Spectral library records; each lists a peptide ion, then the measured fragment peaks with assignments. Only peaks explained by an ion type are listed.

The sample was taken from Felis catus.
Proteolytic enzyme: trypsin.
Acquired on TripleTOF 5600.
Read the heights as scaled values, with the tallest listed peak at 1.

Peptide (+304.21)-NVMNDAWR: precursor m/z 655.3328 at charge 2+
1309.660 (1.00) <p>, 949.472 (0.06) <b6>, 891.411 (0.04) <y7>,
878.451 (0.10) <b5>, 792.342 (0.06) <y6>, 649.355 (0.05) <b3>,
518.325 (0.08) <b2>, 432.235 (0.27) <y3>, 419.255 (0.18) <b1>,
344.173 (0.06) <y2-NH3>, 305.211 (0.06) <tag ion>, 175.120 (0.15) <y1>,
159.091 (0.09) <Imm-W>
ID confidence: near certain

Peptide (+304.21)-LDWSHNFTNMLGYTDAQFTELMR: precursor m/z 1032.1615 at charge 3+
1550.724 (0.21) <b10>, 1431.665 (0.84) <y12>, 1419.689 (0.57) <b9>,
1402.679 (0.25) <b9-NH3>, 1374.608 (0.13) <y11>, 1305.646 (0.11) <b8>,
1287.640 (0.30) <b8-H2O>, 1211.564 (0.36) <y10>, 1204.598 (0.31) <b7>,
1176.599 (0.14) <a7>, 1110.537 (0.19) <y9>, 1057.530 (0.87) <b6>,
995.499 (0.96) <y8>, 943.484 (0.38) <b5>, 924.467 (0.17) <y7>,
915.499 (0.11) <a5>, 806.436 (0.59) <b4>, 796.406 (0.23) <y6>,
788.429 (0.30) <b4-H2O>, 719.399 (0.19) <b3>, 701.353 (0.16) <b9-H2O++>,
649.335 (0.15) <y5>, 533.319 (1.00) <b2>, 419.242 (0.21) <y3>,
418.292 (0.37) <b1>, 252.107 (0.14) <internal HN>, 175.116 (0.28) <y1>,
136.074 (0.18) <Imm-Y>, 110.069 (0.42) <Imm-H>
ID confidence: near certain

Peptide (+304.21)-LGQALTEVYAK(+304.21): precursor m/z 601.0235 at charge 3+
1017.592 (0.16) <b7>, 870.542 (0.09) <b6-H2O>, 787.512 (0.13) <b5>,
685.421 (0.15) <y3>, 674.406 (0.53) <b4>, 603.373 (0.58) <b3>,
522.356 (0.37) <y2>, 505.324 (0.19) <y2-NH3>, 475.317 (0.13) <b2>,
451.315 (1.00) <y1>, 418.292 (0.39) <b1>, 305.213 (0.20) <tag ion>,
136.077 (0.39) <Imm-Y>
ID confidence: near certain

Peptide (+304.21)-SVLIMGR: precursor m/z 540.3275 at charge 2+
717.485 (0.32) <b4>, 688.430 (0.33) <y6>, 604.391 (1.00) <b3>,
589.356 (0.33) <y5>, 491.310 (0.55) <b2>, 476.267 (0.46) <y4>,
392.244 (0.38) <b1>, 363.178 (0.25) <y3>, 346.156 (0.41) <y3-NH3>,
232.142 (0.22) <y2>, 215.115 (0.36) <y2-NH3>, 175.120 (0.74) <y1>,
158.093 (0.27) <y1-NH3>
ID confidence: near certain

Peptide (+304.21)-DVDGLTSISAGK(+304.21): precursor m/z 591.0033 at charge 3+
974.512 (0.27) <b7-H2O>, 905.488 (0.14) <b6>, 887.472 (0.22) <b6-H2O>,
804.435 (0.65) <b5>, 691.363 (0.97) <b4>, 666.403 (0.83) <y4>,
634.335 (0.72) <b3>, 579.385 (0.15) <y3>, 519.308 (0.25) <b2>,
508.342 (0.99) <y2>, 451.325 (0.27) <y1>, 420.231 (1.00) <b1>,
305.212 (0.25) <tag ion>
ID confidence: near certain